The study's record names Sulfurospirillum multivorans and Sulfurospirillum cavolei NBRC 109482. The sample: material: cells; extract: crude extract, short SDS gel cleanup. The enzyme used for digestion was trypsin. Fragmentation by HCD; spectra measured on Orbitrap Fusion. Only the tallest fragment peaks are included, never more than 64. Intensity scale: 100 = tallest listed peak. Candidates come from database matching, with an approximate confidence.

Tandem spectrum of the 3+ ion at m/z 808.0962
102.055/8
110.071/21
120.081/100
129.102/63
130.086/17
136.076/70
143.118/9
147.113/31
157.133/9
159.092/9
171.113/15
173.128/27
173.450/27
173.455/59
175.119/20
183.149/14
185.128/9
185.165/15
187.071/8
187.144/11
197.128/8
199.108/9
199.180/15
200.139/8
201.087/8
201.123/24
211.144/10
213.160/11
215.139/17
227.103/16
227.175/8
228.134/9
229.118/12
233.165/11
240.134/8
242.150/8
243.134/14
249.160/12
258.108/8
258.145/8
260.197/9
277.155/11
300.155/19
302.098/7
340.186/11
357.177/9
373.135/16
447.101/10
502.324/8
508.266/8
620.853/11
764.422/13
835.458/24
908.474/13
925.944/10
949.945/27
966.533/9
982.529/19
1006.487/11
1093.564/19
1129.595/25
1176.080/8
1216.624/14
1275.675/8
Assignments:
y1+	147.113
y4+	502.324
y6+	764.422
y7+	835.458
y8+	982.529
y9+	1129.595
y10+	1216.624
b2+	187.071
b3+	300.155
b11+	1093.564
y1-H2O+	129.102
y1-NH3+	130.086
y2-H2O+	258.145
b13-H2O+	1275.675
imm(E)	102.055
imm(H)	110.071
imm(F)	120.081
Best match: ADLVAIHTTGNISFFAFDLLEK
Confidence in the match: very likely
Other possibilities: none close
Modified residues: none
Chemical formula: C113H172N26O33
Explained intensity: 37%
Backbone bonds with an ion: 10 of 21
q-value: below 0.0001
Protein's organism: Sulfurospirillum multivorans
Observed mass: 2421.267 Da
Order not fixed by the main ion series: A1-D2, V4-N11, F17-D18, L19-E21